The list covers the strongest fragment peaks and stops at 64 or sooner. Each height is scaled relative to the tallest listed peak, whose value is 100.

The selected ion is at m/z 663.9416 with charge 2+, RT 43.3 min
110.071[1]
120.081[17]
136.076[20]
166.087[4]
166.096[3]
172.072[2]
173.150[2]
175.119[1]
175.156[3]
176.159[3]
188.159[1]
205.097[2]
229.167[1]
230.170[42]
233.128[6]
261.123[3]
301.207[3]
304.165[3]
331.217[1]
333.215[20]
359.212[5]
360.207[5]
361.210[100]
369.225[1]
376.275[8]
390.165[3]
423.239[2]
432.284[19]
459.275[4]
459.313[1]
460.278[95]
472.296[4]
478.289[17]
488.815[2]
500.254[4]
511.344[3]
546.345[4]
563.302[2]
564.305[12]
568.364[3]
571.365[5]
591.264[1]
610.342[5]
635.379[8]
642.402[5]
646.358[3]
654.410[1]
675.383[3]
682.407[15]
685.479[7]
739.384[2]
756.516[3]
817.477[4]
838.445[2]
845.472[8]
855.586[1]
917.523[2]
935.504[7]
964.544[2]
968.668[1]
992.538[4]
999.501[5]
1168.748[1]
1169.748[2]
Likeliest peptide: (+229.16)-ELVAPLVK(+229.16)
How sure: 90%
Mods: a TMT 6/10/11-plex tag on the N-terminus and a TMT 6/10/11-plex tag on K8 | Theoretical neutral mass: 1325.8688 Da | Error: -0.1 ppm | Explained intensity: 15% | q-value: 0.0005 | Neutral mass: 1325.869 Da | Stretches of unproven order: P5-V7
Fragment ions:
110.071[1] "unknown"
120.081[17] "unknown"
136.076[20] "unknown"
166.087[4] "unknown"
166.096[3] "unknown"
172.072[2] "unknown"
173.150[2] "unknown"
175.119[1] "unknown"
175.156[3] "unknown"
176.159[3] "unknown"
188.159[1] "unknown"
205.097[2] "unknown"
229.167[1] "unknown"
230.170[42] "tag ion"
233.128[6] "unknown"
261.123[3] "unknown"
301.207[3] "unknown"
304.165[3] "unknown"
331.217[1] "a1"
333.215[20] "unknown"
359.212[5] "b1"
360.207[5] "unknown"
361.210[100] "unknown"
369.225[1] "unknown"
376.275[8] "y1"
390.165[3] "unknown"
423.239[2] "unknown"
432.284[19] "unknown"
459.275[4] "unknown"
459.313[1] "unknown"
460.278[95] "unknown"
472.296[4] "b2"
478.289[17] "unknown"
488.815[2] "unknown"
500.254[4] "unknown"
511.344[3] "unknown"
546.345[4] "unknown"
563.302[2] "unknown"
564.305[12] "unknown"
568.364[3] "unknown"
571.365[5] "b3"
591.264[1] "unknown"
610.342[5] "unknown"
635.379[8] "unknown"
642.402[5] "b4"
646.358[3] "unknown"
654.410[1] "unknown"
675.383[3] "unknown"
682.407[15] "unknown"
685.479[7] "y4"
739.384[2] "unknown"
756.516[3] "y5"
817.477[4] "unknown"
838.445[2] "unknown"
845.472[8] "unknown"
855.586[1] "y6"
917.523[2] "unknown"
935.504[7] "unknown"
964.544[2] "unknown"
968.668[1] "y7"
992.538[4] "unknown"
999.501[5] "unknown"
1168.748[1] "unknown"
1169.748[2] "unknown"

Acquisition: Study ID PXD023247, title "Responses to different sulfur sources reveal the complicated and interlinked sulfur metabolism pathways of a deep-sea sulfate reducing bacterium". The biological source of the sample is Oceanidesulfovibrio marinus. A sulfate-reducing bacterium isolated from deep-sea cold seep sediment was grown in sulfate-reducing medium with different added sulfur sources (sulfate, thiosulfate, sulfite, sulfide) or incubated in situ at a cold seep versus the laboratory, and its proteome was compared by TMT-labelled quantitative proteomics. The runs are high-pH reverse-phase fractions of a pooled TMT-labelled peptide mixture. Experimental condition: run type: fraction series; strain: CS1; material: cells. The peptides result from digestion with trypsin. Which instrument and fragmentation? Q Exactive Plus and HCD.